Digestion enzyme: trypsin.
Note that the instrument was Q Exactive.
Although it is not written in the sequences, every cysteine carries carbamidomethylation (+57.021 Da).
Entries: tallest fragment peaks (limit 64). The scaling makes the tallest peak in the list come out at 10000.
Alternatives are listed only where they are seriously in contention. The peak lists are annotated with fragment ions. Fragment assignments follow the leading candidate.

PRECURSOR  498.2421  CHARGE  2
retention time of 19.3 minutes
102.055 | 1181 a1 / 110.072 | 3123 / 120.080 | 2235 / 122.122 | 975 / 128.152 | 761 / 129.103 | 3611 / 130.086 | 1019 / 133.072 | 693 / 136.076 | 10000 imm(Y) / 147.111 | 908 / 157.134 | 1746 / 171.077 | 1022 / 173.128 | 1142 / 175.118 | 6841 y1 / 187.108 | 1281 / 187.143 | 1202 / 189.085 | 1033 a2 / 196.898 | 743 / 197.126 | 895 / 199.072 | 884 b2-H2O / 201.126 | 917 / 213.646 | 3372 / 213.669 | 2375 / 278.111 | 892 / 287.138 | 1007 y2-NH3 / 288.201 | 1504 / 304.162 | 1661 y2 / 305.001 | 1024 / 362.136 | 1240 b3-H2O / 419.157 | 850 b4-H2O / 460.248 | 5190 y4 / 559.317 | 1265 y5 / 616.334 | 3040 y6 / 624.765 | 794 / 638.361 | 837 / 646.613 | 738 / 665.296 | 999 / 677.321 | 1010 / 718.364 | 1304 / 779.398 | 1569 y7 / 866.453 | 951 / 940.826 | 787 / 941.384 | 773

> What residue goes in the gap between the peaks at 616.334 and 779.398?
It works out to 163.064, which fits tyrosine (Y) (residue mass 163.063).

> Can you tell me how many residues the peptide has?
Peptide length = 9 residues.

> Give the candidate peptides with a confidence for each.
ESYGVGVER, near certain

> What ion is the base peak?
The identity of the m/z 136.076 peak is imm(Y): the immonium ion of tyrosine.

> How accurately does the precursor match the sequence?
m/z calculated: 498.2433. Resulting error: -2.3 ppm.